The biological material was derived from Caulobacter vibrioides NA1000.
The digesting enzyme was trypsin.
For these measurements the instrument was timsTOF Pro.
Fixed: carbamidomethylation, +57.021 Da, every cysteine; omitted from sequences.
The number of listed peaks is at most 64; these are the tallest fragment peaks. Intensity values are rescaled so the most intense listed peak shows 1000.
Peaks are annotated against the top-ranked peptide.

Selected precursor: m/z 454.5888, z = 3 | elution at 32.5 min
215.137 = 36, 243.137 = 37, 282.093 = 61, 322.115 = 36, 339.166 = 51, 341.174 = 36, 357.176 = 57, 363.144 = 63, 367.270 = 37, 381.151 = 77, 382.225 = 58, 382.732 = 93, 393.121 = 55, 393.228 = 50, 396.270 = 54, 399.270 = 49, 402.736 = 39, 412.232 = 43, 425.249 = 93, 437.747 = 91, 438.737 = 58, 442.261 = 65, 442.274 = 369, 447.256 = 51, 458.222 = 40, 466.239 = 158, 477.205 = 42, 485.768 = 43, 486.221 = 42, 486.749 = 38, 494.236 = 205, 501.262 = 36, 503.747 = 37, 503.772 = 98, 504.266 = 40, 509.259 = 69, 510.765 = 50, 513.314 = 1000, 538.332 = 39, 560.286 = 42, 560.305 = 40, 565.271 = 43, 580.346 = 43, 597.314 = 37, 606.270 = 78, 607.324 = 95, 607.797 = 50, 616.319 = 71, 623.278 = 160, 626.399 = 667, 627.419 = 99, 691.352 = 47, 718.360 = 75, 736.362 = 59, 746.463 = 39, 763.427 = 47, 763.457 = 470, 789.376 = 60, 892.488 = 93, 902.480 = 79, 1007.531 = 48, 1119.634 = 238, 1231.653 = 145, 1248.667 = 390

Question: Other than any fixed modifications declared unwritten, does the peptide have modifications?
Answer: Nope.

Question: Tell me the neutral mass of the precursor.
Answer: Neutral mass: 1360.745 Da; formula: (m/z − 1.00728) × 3.

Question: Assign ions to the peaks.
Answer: 442.27 y4, 513.31 y5, 626.40 y6, 763.46 y7, 382.23 y7++, 892.49 y8, 503.77 y9++, 1119.63 y10, 1248.67 y11, 243.14 b2, 736.36 b6, 425.25 y4-NH3, 437.75 y8-H2O++, 1231.65 y11-NH3, 616.32 y11-NH3++, 718.36 b6-H2O, 902.48 b8-H2O, 215.14 a2, 339.17 int ELN-H2O, 357.18 int ELN, 381.15 int NEH, 486.22 int ELNE, 494.24 int LNEH

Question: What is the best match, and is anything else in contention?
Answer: {"IELNEHIAPLGR": 0.99}

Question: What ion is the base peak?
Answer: The peak at m/z 513.314 is the ion y5, which here means the last 5 residues (APLGR), charge 1+.

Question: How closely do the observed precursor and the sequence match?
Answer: Error -1.3 ppm vs. calculated m/z 454.5894.

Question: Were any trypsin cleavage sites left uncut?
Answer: No, none.

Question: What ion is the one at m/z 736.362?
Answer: m/z: 736.362 | Ion: b6 | Description: the first 6 residues (IELNEH), charge 1+